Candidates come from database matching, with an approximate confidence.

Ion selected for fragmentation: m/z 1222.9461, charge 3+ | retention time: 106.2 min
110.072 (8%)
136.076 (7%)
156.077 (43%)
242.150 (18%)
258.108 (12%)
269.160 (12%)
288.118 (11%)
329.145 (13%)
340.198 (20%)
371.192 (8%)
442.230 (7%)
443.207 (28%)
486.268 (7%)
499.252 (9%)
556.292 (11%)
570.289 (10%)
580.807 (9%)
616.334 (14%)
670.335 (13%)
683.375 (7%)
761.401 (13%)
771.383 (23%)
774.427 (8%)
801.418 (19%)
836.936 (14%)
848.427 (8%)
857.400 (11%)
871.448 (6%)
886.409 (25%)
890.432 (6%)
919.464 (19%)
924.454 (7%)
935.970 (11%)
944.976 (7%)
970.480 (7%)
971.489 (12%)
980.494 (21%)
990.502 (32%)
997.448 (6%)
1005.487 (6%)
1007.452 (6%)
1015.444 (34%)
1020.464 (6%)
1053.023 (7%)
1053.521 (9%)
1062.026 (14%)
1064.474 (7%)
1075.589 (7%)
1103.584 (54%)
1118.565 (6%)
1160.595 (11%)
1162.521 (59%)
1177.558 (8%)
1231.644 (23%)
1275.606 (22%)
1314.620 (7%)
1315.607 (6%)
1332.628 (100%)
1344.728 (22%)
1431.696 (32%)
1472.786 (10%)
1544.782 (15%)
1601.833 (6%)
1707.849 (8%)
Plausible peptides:
* TDLRFQSAAIGALQEASEAYLVGLFEDTNLCAIH (0.99)
PTMs: none
Error: +3.5 ppm
Share of listed intensity explained: 88%
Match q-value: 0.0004
Observed mass: 3665.816 Da
Cleavage: one end was not made by the enzyme
Residues whose order the peaks leave open: T1-R4, F5-Q6, S17-E18
Fragment ions: 156.077: y1+, 269.160: y2+, 340.198: y3+, 443.207: y4+, 556.292: y5+, 670.335: y6+, 771.383: y7+, 886.409: y8+, 1015.444: y9+, 1162.521: y10+, 1275.606: y11+, 1332.628: y12+, 1431.696: y13+, 1544.782: y14+, 1707.849: y15+, 486.268: b4+, 761.401: b6+, 848.427: b7+, 919.464: b8+, 990.502: b9+, 1103.584: b10+, 580.807: b11++, 1231.644: b12+, 1344.728: b13+, 1472.786: b14+, 1601.833: b15+, 801.418: b15++, 836.936: b16++, 944.976: b18++, 980.494: b19++, 1062.026: b20++, 1118.565: b21++, 997.448: y9-H2O+, 1314.620: y12-H2O+, 1315.607: y12-NH3+, 871.448: b17-H2O++, 935.970: b18-H2O++, 971.489: b19-H2O++, 1053.023: b20-H2O++, 1053.521: b20-NH3++, 1075.589: a10+, 242.150: internal LQ, 258.108: internal QE, 288.118: internal EAS, 329.145: internal QEA, 371.192: internal LQE, 442.230: internal ALQE, 110.072: imm(H), 136.076: imm(Y)

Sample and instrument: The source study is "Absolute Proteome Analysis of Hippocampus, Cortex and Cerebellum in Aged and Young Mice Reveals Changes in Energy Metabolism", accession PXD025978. The sample analysed here came from Mus musculus. Sample conditions: strain: C57BL/10J; extract: SDS lysate, MED FASP LysC and trypsin digest. Proteolysis was carried out with trypsin. Acquisition: HCD on Q Exactive HF.